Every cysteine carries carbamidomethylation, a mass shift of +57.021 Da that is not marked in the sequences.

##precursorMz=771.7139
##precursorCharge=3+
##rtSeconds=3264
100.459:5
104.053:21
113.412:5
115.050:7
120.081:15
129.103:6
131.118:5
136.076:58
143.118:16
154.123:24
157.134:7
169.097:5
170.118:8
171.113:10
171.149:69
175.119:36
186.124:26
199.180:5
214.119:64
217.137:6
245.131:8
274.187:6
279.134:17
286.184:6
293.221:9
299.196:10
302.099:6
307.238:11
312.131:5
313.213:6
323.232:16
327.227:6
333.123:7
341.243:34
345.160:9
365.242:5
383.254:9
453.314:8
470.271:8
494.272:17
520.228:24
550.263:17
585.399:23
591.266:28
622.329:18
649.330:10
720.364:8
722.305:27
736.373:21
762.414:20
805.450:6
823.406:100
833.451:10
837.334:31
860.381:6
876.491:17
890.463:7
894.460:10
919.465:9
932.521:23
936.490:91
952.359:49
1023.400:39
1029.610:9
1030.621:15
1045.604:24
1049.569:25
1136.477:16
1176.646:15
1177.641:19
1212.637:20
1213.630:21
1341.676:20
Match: [Carbamyl]-AVMNSQQGIEYILSNQGYVR (85%); other (15%)
Modifications: carbamylation on the N-terminus; Chemical formula: C99H157N29O33S; Monoisotopic mass: 2312.1219 Da; Intensity explained: 42%; Bond coverage: 13 of 19; Source protein: Inverted formin-2 (Inf2, Q0GNC1); Location: 107-126; Species: Mus musculus; Precursor neutral mass: 2312.120 Da; Order taken from the database: N4-I9, G17-Y18
Explained peaks: 175.119 y1; 274.187 y2; 494.272 y4; 622.329 y5; 736.373 y6; 823.406 y7; 936.490 y8; 1049.569 y9; 1212.637 y10; 1341.676 y11; 115.050 b1; 214.119 b2; 345.160 b3; 919.465 y8-NH3; 186.124 a2; 333.123 internal MNS; 104.053 immonium M; 136.076 immonium Y; 1213.630 y10 isotope

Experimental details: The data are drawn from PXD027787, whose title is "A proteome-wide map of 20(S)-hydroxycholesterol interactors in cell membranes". Source species: Mus musculus. Sample details: strain: NIH3T3; material: cell lysate; extract: biotinylated 20(S)-hydroxycholesterol probe pulldown. Peptides were produced with trypsin as the protease. Fragmentation technique: HCD.